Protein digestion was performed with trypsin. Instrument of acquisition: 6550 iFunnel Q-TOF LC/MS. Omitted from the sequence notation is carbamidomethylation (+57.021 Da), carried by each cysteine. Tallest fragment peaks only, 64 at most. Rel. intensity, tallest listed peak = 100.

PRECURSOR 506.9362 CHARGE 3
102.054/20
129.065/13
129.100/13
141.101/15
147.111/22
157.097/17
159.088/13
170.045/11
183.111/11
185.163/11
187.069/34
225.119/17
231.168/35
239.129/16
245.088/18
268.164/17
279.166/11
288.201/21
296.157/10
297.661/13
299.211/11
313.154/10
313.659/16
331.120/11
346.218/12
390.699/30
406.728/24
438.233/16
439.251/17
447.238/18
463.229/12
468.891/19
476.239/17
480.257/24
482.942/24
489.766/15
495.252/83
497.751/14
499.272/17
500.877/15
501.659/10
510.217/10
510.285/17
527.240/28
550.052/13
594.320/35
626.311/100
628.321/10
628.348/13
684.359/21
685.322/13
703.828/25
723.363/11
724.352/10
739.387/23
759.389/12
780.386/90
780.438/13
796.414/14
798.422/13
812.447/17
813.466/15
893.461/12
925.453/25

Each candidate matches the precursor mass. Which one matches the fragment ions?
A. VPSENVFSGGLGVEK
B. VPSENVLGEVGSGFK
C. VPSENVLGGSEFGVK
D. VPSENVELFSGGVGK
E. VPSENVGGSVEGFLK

Candidate B.

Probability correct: 0.90
Annotation: {"147.11": "y1", "438.23": "y4", "495.25": "y5", "594.32": "y6", "297.66": "y6++", "723.36": "y7", "780.39": "y8", "390.70": "y8++", "893.46": "y9", "447.24": "y9++", "527.24": "b5", "626.31": "b6", "739.39": "b7", "796.41": "b8", "925.45": "b9", "129.10": "y1-H2O", "239.13": "y5-H2O++", "510.22": "b5-NH3", "157.10": "int VG", "187.07": "int GE", "331.12": "int SEN", "102.05": "imm. E"}